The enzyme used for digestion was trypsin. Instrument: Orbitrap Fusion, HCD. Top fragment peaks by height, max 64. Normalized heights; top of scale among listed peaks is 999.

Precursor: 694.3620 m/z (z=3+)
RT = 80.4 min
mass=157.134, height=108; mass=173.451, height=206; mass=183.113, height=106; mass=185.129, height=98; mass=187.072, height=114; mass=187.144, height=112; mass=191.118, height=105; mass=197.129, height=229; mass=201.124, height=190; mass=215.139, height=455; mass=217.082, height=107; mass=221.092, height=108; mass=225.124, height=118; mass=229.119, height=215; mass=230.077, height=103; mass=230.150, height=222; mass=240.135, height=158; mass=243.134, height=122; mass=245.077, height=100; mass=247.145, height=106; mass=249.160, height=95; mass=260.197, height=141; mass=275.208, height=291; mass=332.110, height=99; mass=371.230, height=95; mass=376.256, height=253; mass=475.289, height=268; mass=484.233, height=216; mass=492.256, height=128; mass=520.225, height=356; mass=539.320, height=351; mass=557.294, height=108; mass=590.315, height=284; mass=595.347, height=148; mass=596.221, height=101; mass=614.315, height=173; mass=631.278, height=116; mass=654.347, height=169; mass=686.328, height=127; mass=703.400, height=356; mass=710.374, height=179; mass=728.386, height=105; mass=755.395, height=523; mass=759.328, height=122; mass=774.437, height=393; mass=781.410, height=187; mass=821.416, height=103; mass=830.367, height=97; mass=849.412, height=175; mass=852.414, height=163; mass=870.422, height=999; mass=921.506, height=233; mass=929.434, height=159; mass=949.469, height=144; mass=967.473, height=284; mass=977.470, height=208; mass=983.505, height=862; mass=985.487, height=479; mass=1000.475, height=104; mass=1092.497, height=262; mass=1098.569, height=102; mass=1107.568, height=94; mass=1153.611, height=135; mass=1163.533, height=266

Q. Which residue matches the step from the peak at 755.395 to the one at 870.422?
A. The gap is 115.027, which matches aspartate (D), residue mass 115.027.

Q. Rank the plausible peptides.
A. ELEKLDAEGILDTDYTKK
How sure: 99%

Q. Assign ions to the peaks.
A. [(187.072, "int. DA"), (201.124, "int. LD-CO"), (215.139, "a2"), (217.082, "int. DT"), (225.124, "b2-H2O"), (229.119, "int. LD"), (230.150, "int. TK"), (243.134, "b2"), (275.208, "y2"), (332.110, "int. DTD"), (371.230, "int. LEK"), (376.256, "y3"), (492.256, "y8^2"), (539.320, "y4"), (595.347, "b5-H2O"), (654.347, "y5"), (710.374, "b6-H2O"), (728.386, "b6"), (755.395, "y6"), (781.410, "b7-H2O"), (852.414, "y7-H2O"), (870.422, "y7"), (967.473, "b9-H2O"), (983.505, "y8"), (985.487, "b9"), (1098.569, "b10"), (1153.611, "y10")]
Another precursor seems to contribute: YGITREEQDAFALDSQLK/3 at m/z 695.35, with b2 221.092, y2 260.197, y4 475.289, y5 590.315, y6 703.400, y7 774.437, b7 849.412, y8 921.506, b8 977.470, b9 1092.497, y10 1107.568, b10 1163.533